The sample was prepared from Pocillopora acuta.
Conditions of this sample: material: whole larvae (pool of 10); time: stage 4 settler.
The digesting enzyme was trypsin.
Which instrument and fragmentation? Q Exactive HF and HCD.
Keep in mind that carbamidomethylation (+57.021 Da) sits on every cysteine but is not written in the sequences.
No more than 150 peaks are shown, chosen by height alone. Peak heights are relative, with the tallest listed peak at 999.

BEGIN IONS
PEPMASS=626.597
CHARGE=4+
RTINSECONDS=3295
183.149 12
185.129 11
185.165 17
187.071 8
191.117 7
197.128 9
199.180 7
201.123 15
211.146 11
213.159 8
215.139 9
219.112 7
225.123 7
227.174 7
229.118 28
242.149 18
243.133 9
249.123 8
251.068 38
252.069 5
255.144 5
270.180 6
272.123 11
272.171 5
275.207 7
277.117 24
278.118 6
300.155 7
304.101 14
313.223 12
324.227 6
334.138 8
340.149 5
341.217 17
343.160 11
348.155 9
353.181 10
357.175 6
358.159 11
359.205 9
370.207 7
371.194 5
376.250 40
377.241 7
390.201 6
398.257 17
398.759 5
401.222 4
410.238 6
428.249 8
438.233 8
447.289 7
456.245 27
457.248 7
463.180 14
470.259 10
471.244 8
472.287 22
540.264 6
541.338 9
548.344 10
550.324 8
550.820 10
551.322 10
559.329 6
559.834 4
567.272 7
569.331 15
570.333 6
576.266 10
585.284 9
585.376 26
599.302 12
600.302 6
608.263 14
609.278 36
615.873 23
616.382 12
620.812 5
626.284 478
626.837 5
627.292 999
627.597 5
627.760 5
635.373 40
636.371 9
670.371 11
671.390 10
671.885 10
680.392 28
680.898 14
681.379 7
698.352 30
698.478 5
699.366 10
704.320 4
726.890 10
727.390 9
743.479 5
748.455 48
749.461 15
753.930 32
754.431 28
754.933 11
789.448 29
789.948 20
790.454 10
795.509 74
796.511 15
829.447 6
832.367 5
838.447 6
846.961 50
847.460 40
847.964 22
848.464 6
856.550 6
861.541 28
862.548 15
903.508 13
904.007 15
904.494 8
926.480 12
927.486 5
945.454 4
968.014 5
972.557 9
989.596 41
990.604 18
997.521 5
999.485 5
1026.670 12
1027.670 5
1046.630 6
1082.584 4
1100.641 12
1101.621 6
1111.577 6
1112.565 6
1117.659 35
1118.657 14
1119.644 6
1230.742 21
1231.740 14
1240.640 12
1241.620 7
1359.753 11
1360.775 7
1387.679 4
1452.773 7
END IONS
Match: LAGVDLEIDAFELQQILSTATKK, 0.99
Mods: none; Molecular formula: C112H187N27O37; Explained intensity: 35%; Backbone bonds with an ion: 20 of 22; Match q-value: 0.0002; Stretches of unproven order: L1-A2
Matched peaks:
185.13,b2
187.07,DA internal
191.12,AF-CO internal
199.18,IL-CO internal
201.12,LS internal
215.14,LE-CO internal
219.11,AF internal
225.12,LE-H2O internal
227.17,IL internal
229.12,DL internal
242.15,b3
243.13,LE internal
249.12,FE-CO internal
272.12,GVD internal
275.21,y2
277.12,FE internal
278.12,FE internal+i
300.16,IDA internal
313.22,a4
334.14,DAF internal
340.15,DLE-H2O internal
341.22,b4
343.16,AGVD internal
348.16,AFE internal
353.18,ELQ-H2O internal
358.16,DLE internal
370.21,LQQ internal
371.19,ELQ internal
376.25,y3
390.20,FEL internal
428.25,a5
438.23,b5-H2O
447.29,y4
456.25,b5
457.25,b5+i
463.18,DAFE internal
471.24,DLEI internal
541.34,a6
548.34,y5
550.32,y10-H2O(2+)
550.82,y10-NH3(2+)
551.32,y10-NH3(2+)+i
559.33,y10(2+)
559.83,y10(2+)+i
569.33,b6
570.33,b6+i
615.87,y11(2+)
635.37,y6
636.37,y6+i
671.39,y12-H2O(2+)
680.39,y12(2+)
680.90,y12(2+)+i
748.46,y7
749.46,y7+i
753.93,y13(2+)
754.43,y13(2+)+i
754.93,y13(2+)+2i
789.45,y14(2+)
789.95,y14(2+)+i
790.45,y14(2+)+2i
838.45,y15-NH3(2+)
846.96,y15(2+)
847.46,y15(2+)+i
847.96,y15(2+)+2i
848.46,y15(2+)+3i
861.54,y8
862.55,y8+i
903.51,y16(2+)
904.01,y16(2+)+i
926.48,b9
927.49,b9+i
968.01,y17(2+)
989.60,y9
990.60,y9+i
997.52,b10
1100.64,y10-NH3
1117.66,y10
1118.66,y10+i
1230.74,y11
1231.74,y11+i